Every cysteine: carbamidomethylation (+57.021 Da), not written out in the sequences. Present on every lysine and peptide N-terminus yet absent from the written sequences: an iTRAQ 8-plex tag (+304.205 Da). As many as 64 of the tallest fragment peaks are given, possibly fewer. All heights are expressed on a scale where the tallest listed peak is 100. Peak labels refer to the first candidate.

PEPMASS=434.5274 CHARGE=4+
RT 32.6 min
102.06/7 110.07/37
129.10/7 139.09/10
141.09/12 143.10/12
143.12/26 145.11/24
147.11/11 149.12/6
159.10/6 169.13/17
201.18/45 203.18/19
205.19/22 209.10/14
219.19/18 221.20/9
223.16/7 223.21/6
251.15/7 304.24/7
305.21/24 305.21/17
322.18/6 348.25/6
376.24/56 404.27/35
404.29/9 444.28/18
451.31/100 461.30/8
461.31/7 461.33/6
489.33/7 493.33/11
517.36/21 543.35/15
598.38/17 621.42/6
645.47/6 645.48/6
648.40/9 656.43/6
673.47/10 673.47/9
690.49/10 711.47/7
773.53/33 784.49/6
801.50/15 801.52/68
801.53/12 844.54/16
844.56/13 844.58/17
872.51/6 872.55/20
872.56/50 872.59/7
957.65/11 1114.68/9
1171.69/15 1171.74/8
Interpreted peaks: y1 +K (451.31) | y3 +GL (621.42) | b1 +R (461.31) | b3 +VL (673.47) | b4 +Q (801.52) | b5 +A (872.56) | b6(2+) +L (493.33) | b7 +E (1114.68) | b8 +G (1171.69) | b2-NH3 (543.35) | b3-NH3 (656.43) | b4-NH3 (784.49) | a3 (645.47) | a4 (773.53) | a5 (844.56) | imm(E) (102.06) | tag ion (305.21)
Leading candidate: RVLQALEGLK 90%
Precursor mass error: -9.9 ppm
Backbone bonds with an ion: 8 of 9
Measured neutral mass: 1734.080 Da
Order not fixed by the main ion series: V2-L3

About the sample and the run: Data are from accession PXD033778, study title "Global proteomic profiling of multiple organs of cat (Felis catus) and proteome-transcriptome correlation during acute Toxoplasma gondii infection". Sampled organism(s): Felis catus. Experimental condition: time: 7 days post-infection. Protein digestion was performed with trypsin. Spectrometer: TripleTOF 5600.